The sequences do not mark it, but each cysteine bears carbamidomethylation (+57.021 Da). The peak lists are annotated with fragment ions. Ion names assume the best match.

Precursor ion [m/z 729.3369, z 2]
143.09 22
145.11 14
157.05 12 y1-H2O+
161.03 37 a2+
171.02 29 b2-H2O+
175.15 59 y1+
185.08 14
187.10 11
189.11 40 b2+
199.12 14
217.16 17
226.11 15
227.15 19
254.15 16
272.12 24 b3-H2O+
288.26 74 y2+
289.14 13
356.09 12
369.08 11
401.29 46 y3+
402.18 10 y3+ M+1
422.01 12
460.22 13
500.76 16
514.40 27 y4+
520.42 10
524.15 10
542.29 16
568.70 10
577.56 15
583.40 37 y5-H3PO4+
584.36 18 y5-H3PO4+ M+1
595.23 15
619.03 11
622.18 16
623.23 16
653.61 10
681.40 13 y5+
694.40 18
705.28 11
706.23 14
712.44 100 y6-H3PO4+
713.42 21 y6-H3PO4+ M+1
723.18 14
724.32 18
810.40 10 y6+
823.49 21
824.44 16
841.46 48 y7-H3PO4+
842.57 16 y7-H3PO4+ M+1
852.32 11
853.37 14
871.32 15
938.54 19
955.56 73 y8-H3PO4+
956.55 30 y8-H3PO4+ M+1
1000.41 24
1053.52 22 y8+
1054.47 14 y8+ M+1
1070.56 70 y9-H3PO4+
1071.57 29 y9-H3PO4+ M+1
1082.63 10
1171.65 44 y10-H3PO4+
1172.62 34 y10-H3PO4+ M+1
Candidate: STTDNEES(ph)LLLR
Confidence: 99%
Mods: phosphorylation on S8 | Monoisotopic mass: 1456.6447 Da | Bond coverage: 8 of 11 | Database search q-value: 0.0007 | Species: Saccharomyces cerevisiae | Measured neutral mass: 1456.659 Da | Residues the ladder does not order: S1-T2, T3-D4, N5-E6

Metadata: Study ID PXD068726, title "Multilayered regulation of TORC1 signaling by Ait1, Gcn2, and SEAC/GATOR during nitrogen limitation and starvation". The sample under study is from Saccharomyces cerevisiae. Enzyme: trypsin. The instrument was Orbitrap Fusion Lumos. MS2 resolution: low (0.5 m/z tolerance).